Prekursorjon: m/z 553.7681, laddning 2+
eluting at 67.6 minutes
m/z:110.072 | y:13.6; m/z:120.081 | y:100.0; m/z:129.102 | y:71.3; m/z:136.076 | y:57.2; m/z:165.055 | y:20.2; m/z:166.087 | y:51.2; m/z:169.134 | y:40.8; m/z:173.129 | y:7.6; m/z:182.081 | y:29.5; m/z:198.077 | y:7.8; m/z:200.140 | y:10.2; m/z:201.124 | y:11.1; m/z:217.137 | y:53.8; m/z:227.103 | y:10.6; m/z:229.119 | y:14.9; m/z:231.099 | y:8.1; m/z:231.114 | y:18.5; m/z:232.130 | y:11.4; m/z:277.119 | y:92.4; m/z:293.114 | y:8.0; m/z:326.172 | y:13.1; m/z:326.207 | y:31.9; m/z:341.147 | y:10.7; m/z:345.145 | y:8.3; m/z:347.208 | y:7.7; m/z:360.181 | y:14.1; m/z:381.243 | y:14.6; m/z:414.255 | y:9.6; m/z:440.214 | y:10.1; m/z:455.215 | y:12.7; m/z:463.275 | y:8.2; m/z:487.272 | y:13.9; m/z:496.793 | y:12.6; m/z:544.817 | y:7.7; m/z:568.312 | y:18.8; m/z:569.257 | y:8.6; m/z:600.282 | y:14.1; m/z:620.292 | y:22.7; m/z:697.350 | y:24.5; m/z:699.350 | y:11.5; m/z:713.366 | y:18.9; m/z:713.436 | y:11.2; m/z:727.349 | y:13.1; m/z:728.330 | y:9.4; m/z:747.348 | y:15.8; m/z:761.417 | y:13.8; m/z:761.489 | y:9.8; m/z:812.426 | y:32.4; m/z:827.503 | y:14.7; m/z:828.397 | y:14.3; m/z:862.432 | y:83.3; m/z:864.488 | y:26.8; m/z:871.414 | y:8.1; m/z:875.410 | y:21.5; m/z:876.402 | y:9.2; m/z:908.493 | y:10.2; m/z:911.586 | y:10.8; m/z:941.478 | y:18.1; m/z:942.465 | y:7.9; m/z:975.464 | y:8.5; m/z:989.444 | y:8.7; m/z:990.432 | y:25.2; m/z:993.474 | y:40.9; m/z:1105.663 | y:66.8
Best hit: FLHDSFQNV
Confidence in the match: highly likely
Modified residues: none
Molecular formula: C51H71N13O15
Theoretical neutral mass: 1105.5193 Da
Intensity explained: 14%
Cleavages seen: 4 of 8
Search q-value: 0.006
Protein match: Ribonuclease K6 (RNASE6, Q93091)
Location: 66-74
Fragment annotation: 110.072 [immonium H], 120.081 [immonium F], 232.130 [y(2)], 360.181 [y(3)], 600.282 [b(5)], 747.348 [b(6)], 875.410 [b(7)], 989.444 [b(8)]
Likely interfering peptide: IMKNPEVEF, 2+, precursor 553.78. Ions: 166.087 [y(1)], 487.272 [b(4)], 620.292 [y(5)], 713.366 [b(6)], 862.432 [y(7)], 941.478 [b(8)], 993.474 [y(8)]

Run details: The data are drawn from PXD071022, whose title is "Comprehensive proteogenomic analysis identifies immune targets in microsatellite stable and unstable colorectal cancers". Source organism: Homo sapiens. Sample details: material: primary tumor tissue (colon); clinical group: colorectal adenocarcinoma; extract: HLA class I peptides (W6/32 immunoprecipitation). These are peptides measured without any protease digest. For these measurements the instrument was Orbitrap Ascend.